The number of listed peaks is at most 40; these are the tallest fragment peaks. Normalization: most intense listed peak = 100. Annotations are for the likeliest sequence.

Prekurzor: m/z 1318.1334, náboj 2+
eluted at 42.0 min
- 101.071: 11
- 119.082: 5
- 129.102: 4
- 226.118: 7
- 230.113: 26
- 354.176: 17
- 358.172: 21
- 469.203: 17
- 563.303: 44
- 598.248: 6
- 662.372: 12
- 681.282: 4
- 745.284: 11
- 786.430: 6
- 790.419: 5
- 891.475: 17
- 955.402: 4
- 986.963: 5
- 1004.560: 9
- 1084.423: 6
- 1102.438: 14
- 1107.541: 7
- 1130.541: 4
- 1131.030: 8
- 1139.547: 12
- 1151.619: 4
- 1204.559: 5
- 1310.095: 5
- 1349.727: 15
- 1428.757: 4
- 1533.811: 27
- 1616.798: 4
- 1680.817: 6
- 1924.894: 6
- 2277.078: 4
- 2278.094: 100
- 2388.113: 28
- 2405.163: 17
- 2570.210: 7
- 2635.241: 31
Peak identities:
- 101.071: imm(Q)
- 226.118: internal-QP
- 230.113: b2
- 354.176: internal-QQP
- 358.172: b3
- 469.203: internal-PQQD
- 563.303: y5
- 598.248: internal-PQQDE
- 662.372: y6
- 745.284: internal-PQQDEM[Oxidation]
- 790.419: y7
- 891.475: y8
- 955.402: b8
- 1004.560: y9
- 1084.423: b9-H2O
- 1102.438: b9
- 1107.541: y20-CH4SO++
- 1130.541: y20-H2O++
- 1131.030: y20-NH3++
- 1139.547: y20++
- 1151.619: y10
- 1349.727: y12
- 1533.811: y14
- 1924.894: y17
- 2278.094: y20
- 2388.113: y21-H2O
- 2635.241: precursor
Sequence: TQQPQQDEM[Oxidation]PSPTFLTQVKESLS [99%]
Chemical formula: C112H179N29O42S | Monoisotopic mass: 2634.2483 Da | Mass error: +1.5 ppm | Share of listed intensity explained: 86% | Bond coverage: 12 of 22 | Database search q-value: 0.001 | Protein: Apolipoprotein C-II (APOC2, P02655) | Position in protein: 23-45 | Measured neutral mass: 2634.252 Da | Stretches of unproven order: T1-Q2, P4-Q6, D7-E8, P10-S11, P12-T13, K19-S23

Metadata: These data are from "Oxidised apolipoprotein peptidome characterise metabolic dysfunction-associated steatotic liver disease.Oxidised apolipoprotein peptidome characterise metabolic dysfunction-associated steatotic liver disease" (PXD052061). Sample organism: Homo sapiens. Sample conditions: material: serum. These peptides were analyzed without prior protease digestion. The instrument in this experiment was Q Exactive.